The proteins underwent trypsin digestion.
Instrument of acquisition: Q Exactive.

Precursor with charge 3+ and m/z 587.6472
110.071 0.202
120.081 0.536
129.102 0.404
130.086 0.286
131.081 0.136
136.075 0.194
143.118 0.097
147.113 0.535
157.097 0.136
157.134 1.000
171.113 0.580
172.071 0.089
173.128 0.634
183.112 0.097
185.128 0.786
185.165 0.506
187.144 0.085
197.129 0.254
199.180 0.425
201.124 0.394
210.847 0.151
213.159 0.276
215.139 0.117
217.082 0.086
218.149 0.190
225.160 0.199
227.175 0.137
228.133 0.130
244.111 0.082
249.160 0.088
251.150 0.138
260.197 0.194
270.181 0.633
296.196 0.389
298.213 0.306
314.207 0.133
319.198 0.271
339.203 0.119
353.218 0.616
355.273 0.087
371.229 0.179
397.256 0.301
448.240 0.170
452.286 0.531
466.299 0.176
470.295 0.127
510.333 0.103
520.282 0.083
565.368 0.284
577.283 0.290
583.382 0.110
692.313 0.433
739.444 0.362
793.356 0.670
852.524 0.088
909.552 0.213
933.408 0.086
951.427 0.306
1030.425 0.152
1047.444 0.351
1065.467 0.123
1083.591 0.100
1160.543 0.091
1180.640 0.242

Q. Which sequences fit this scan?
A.
1. IGVLTVLNGTTDEETAK	high

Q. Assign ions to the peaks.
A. 129.10 y(1)-H2O | 130.09 y(1)-NH3 | 143.12 a(2) | 147.11 y(1) | 171.11 b(2) | 201.12 y(2)-NH3 | 218.15 y(2) | 270.18 b(3) | 296.20 int. VLT-H2O | 314.21 int. VLT | 319.20 y(3) | 371.23 int. GVLT | 448.24 y(4) | 466.30 b(5)-H2O | 565.37 b(6)-H2O | 577.28 y(5) | 583.38 b(6) | 692.31 y(6) | 793.36 y(7) | 933.41 y(9)-H2O | 951.43 y(9) | 1065.47 y(10) | 1160.54 y(11)-H2O